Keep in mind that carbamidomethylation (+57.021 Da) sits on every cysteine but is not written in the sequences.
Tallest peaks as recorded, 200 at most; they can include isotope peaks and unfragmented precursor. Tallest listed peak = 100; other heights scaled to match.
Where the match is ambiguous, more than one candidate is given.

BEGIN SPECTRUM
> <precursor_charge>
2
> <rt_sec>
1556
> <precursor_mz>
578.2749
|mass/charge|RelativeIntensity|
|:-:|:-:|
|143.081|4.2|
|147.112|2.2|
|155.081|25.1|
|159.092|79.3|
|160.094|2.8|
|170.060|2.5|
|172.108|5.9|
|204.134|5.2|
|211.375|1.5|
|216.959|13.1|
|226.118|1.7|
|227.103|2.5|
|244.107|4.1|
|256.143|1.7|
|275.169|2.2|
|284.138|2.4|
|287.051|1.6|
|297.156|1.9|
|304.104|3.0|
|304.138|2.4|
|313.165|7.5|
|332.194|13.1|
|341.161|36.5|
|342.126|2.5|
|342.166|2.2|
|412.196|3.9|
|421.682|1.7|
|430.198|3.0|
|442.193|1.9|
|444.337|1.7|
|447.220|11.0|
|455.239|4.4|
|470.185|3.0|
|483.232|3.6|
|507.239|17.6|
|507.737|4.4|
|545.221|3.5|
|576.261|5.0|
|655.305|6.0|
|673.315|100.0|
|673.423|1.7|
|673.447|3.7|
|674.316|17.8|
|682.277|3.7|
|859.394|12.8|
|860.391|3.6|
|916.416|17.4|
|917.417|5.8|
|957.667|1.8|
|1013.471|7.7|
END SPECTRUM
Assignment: AAPGWPEDGAGK
Estimated confidence: 0.99
Other contenders: n/a
Mods: none; Formula: C51H74N14O17; Precursor mass error: -0.3 ppm; Intensity explained: 88%; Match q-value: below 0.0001; Source protein: Chromogranin-A (CHGA, P05059); Species: Bos taurus; Precursor neutral mass: 1154.535 Da; Order taken from the database: none
Fragment annotation:
mz,ion
143.081,b2
147.112,y1
155.081,internal PG
159.092,imm. W
160.094,imm. W 13C
204.134,y2
226.118,internal APG
227.103,internal PE
244.107,internal GW
256.143,internal WP-CO
275.169,y3
284.138,internal WP
297.156,b4
332.194,y4
341.161,internal PGW
342.166,internal PGW 13C
412.196,internal APGW
421.682,y8-NH3^2+
430.198,y8^2+
447.220,y5
455.239,a5
470.185,internal PEDGA
483.232,b5
507.239,y10^2+
507.737,y10^2+ 13C
576.261,y6
655.305,y7-H2O
673.315,y7
674.316,y7 13C
859.394,y8
860.391,y8 13C
916.416,y9
917.417,y9 13C
1013.471,y10

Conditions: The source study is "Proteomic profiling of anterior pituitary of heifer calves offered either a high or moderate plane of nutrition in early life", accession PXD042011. The biological source of the sample is Bos taurus. Digestion protease: trypsin. Instrument: Q Exactive HF; fragmentation: HCD.